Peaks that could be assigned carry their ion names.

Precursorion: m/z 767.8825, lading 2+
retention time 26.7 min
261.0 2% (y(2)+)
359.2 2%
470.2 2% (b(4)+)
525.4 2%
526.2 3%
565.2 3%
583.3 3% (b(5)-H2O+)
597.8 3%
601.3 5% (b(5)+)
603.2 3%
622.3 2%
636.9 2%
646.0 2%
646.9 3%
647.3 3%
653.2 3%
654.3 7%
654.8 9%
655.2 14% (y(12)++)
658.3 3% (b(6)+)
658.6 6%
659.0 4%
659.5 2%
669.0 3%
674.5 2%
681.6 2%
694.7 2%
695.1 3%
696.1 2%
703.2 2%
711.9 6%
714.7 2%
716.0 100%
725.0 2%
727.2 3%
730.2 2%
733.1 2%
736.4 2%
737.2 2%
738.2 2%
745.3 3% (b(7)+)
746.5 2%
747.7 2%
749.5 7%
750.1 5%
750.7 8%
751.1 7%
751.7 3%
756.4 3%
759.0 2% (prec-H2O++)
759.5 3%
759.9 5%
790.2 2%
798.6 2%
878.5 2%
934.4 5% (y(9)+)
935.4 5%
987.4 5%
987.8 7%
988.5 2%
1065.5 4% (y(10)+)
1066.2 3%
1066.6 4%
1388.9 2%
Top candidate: LLDKMGSSGQQENK
Match probability: 90%
Alternative assignments: none close
PTMs: none
Theoretical neutral mass: 1533.7457 Da
Precursor error: +3.1 ppm
Explained intensity: 14%
Protein match: Cell division protein FtsZ homolog 1, chloroplastic (FTSZ1, Q42545)
Location: 394-407
Order taken from the database: D3-K4, S8-E12, N13-K14

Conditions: Organism(s): Arabidopsis thaliana. Sample conditions: strain: Col-0; material: seedlings; time: 12 days growth; extract: Strep-Tactin affinity purification of TST-AGO1 complexes. Digestion was done with trypsin. The peptide ions were fragmented by CID; the mass spectrometer was Orbitrap Fusion. Expect fragment mass errors of up to 0.5 m/z.